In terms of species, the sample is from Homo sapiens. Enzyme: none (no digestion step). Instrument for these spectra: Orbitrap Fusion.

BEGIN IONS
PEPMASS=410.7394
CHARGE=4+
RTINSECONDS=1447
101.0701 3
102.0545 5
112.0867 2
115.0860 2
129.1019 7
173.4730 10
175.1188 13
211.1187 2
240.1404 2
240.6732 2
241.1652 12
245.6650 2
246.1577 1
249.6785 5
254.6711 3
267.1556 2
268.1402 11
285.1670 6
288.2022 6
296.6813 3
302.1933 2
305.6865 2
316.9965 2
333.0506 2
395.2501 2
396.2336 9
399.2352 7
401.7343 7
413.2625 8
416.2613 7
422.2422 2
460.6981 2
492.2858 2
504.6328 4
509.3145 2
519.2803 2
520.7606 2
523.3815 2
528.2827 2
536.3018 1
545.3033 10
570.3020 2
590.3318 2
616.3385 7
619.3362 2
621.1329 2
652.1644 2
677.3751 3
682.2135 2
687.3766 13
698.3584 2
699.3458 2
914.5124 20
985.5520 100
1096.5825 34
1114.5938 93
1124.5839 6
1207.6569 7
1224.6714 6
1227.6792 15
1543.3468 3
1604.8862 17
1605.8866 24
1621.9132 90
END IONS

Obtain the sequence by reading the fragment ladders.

Precursor record: m/z 410.7394 | charge 4+ | neutral mass 1638.928 Da.

y series read C-terminus first; origin at water plus a proton (19.018):
y1 175.1188: +156.1010 = R
y2 288.2022: +113.0834 = L/I
y3 416.2613: +128.0591 = Q
y4 545.3033: +129.0420 = E
y5 616.3385: +71.0352 = A
y6 687.3766: +71.0381 = A
y8 914.5124: +227.1358 = a gap (could be A + R, or L/I + N, or Q + V, in either order)
y9 985.5520: +71.0396 = A
y10 1114.5938: +129.0418 = E
y11 1227.6792: +113.0854 = L/I
What remains between the final y ion and the whole peptide (MH+)? 412.26 = a stretch of undetermined residues

The b ions, taken from the N-terminus, build up from a proton (1.007):
b2 285.1670: +284.1597 = a gap (could be Q + R, in either order)
b3 413.2625: +128.0955 = K
b ion 1224.6714: +811.4089 = a stretch of undetermined residues
Interval from the last b ion to the full peptide (MH+ less H2O): 397.25 = a stretch of undetermined residues

From these steps alone: <284.1597>KLEA<227.1358>AAEQLR. L = Leu or Ile.

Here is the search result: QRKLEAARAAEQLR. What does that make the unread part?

284.1597: QR, 284.160 by calculation
227.1358: AR, 227.138 by calculation
Whole peptide: calculated 1638.928 Da, measured 1638.928.

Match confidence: confident
Annotated peaks: 985.55: y9 | 1114.59: y10 | 1096.58: y10-H2O | 914.51: y8 | 1227.68: y11 | 687.38: y6 | 175.12: y1 | 268.14: b2-NH3 | 545.30: y4 | 396.23: b3-NH3 | 413.26: b3 | 416.26: y3 | 1207.66: b11-NH3 | 399.24: b7²⁺ | 616.34: y5 | 1224.67: b11 | 288.20: y2 | 285.17: b2 | 102.05: immonium E | 504.63: y13³⁺ | 254.67: b4-H2O²⁺ | 101.07: a1 | 395.25: b3-H2O | 422.24: y7²⁺ | 509.31: b4-NH3 | 112.09: immonium R-NH3 | 267.16: b2-H2O